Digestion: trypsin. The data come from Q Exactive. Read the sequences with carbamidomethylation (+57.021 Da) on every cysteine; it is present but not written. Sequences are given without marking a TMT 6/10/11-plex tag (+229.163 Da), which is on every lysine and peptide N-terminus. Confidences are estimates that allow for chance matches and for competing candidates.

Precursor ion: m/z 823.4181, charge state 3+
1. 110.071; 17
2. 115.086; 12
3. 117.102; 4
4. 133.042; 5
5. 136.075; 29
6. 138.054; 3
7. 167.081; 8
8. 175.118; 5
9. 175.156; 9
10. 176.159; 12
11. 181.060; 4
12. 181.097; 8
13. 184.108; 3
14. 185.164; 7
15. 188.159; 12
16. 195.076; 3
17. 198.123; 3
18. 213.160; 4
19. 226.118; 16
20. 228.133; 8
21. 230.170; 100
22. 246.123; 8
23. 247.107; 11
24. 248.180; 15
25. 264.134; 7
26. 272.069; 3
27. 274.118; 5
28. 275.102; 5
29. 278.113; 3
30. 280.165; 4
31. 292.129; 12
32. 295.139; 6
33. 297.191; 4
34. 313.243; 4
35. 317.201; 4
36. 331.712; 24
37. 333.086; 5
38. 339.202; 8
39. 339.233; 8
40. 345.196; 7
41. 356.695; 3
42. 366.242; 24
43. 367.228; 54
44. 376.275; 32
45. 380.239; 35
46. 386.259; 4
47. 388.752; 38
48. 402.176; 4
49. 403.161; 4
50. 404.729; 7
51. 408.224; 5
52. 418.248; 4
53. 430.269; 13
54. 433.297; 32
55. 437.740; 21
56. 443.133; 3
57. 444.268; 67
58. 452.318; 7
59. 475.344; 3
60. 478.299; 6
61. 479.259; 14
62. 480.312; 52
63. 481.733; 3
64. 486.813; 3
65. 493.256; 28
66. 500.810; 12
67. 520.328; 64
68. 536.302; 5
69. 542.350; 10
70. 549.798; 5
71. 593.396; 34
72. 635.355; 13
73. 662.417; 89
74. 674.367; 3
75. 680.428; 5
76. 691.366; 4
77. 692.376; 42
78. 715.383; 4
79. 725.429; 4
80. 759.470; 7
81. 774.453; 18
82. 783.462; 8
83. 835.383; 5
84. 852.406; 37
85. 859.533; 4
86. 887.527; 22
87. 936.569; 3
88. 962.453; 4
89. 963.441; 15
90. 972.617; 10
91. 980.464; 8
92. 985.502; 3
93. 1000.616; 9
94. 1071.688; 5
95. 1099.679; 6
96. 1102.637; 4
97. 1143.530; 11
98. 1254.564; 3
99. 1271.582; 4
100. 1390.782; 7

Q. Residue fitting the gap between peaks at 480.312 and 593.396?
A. The interval measures 113.084 and matches leucine or isoleucine (L/I), residue mass 113.084.

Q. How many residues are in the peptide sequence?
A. Length: 17 residues.

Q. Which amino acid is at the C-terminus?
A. K (lysine).

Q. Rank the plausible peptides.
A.
1. HLLS(+79.97)PQLVQYQCGDSGK - high, 99%

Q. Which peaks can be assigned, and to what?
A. H immonium at 110.071; C(cam) immonium at 133.042; Y immonium at 136.075; internal-LV-CO at 185.164; internal-PQ-CO at 198.123; internal-LV at 213.160; internal-PQ at 226.118; internal-VQ at 228.133; cleaved tag at 230.170; internal-QY-CO at 264.134; internal-QY at 292.129; b4-H3PO4++ at 331.712; internal-CGD at 333.086; internal-PQL at 339.202; a1 at 339.233; b1 at 367.228; y1 at 376.275; b5-H3PO4++ at 380.239; y2 at 433.297; b6-H3PO4++ at 444.268; a2 at 452.318; b2 at 480.312; y7-H2O++ at 481.733; b6++ at 493.256; b7-H3PO4++ at 500.810; y3 at 520.328; b7++ at 549.798; b3 at 593.396; y4 at 635.355; b4-H3PO4 at 662.417; y5-H2O at 674.367; y5 at 692.376; b5-H3PO4 at 759.470; y6-NH3 at 835.383; y6 at 852.406; b6-H3PO4 at 887.527; y7-H2O at 962.453; y7-NH3 at 963.441; y7 at 980.464; b6 at 985.502; b7-H3PO4 at 1000.616; b8-H3PO4 at 1099.679; y8 at 1143.530; y9-NH3 at 1254.564; y9 at 1271.582